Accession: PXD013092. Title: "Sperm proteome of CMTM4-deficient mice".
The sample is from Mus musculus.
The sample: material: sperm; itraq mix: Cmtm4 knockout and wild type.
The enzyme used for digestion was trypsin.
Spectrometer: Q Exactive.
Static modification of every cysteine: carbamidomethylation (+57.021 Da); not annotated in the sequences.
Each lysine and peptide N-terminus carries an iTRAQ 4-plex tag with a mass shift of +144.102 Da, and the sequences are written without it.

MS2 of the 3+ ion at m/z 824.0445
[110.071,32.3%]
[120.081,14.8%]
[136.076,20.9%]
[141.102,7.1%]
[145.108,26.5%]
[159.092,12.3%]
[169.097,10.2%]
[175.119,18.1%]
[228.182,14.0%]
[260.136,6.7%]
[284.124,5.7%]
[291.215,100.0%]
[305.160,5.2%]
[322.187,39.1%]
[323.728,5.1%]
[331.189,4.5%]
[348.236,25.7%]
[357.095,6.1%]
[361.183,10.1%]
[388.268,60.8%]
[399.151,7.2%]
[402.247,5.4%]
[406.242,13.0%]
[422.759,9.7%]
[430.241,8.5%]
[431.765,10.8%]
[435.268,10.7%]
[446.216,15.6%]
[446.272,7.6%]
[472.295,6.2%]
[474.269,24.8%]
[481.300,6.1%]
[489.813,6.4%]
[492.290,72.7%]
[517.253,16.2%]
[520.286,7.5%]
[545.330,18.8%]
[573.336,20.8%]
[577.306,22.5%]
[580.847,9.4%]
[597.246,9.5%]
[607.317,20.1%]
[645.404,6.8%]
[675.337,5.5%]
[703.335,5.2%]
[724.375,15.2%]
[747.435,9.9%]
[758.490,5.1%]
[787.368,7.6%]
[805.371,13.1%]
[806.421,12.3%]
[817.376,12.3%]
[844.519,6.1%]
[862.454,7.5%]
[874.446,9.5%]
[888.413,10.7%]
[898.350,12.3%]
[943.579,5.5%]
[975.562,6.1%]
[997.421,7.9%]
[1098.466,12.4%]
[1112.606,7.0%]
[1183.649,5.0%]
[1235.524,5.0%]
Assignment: DTLVWDTPYHTVWDCDFR
How sure: almost certain, 99%
Next best: nothing close
Modified residues: only the fixed ones
Elemental formula: C110[13C]3H156N27[15N]O33S
Calculated mass: 2469.1181 Da
Error: -2.6 ppm
Explained intensity: 31%
From protein: Acetyl-coenzyme A synthetase 2-like, mitochondrial (Acss1, Q99NB1)
Location: 72-89
Protein's organism: Mus musculus
Precursor neutral mass: 2469.112 Da
Stretches of unproven order: W5-D6, T7-Y9, W13-D14, C15-D16
Labelled peaks: imm. H at 110.071, imm. F at 120.081, imm. Y at 136.076, tag ion at 145.108, imm. W at 159.092, y1 at 175.119, b1 at 260.136, y2-17 at 305.160, y2 at 322.187, b2 at 361.183, a3 at 446.272, b3 at 474.269, b4 at 573.336, y4 at 597.246, b6 at 874.446, y6 at 898.350, y7 at 997.421, y8 at 1098.466, y9 at 1235.524